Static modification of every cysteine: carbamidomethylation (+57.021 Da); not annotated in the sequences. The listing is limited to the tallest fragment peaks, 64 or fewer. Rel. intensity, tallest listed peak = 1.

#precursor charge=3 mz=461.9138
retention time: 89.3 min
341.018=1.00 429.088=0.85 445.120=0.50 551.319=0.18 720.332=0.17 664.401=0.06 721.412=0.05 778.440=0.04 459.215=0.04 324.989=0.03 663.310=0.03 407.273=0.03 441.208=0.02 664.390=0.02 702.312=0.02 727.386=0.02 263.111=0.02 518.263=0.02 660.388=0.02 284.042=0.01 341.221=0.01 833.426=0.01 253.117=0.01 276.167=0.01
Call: KSEGGFGGLGSLFK
Confidence in the match: probable, 90%
Close rivals: none
Elemental formula: C63H98N16O19 | Theoretical neutral mass: 1382.7194 Da | Precursor error: +0.1 ppm | Matched intensity: 21% | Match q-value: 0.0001 | Observed mass: 1382.720 Da
Ion assignments: 276.17 y5^2, 407.27 y3, 441.21 b5-18, 459.22 b5, 551.32 y5, 663.31 b7, 664.40 y6, 702.31 b8-18, 720.33 b8, 721.41 y7, 778.44 y8, 833.43 b9

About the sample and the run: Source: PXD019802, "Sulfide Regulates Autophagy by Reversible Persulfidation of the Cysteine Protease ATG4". Species of origin: Arabidopsis thaliana. Experimental condition: genotype: wild type; material: leaf; treatment: abscisic acid; time: 3 h; medium: soil; extract: persulfidated proteins (tag-switch, streptavidin enrichment). enzyme=trypsin. Acquisition instrument: TripleTOF 5600.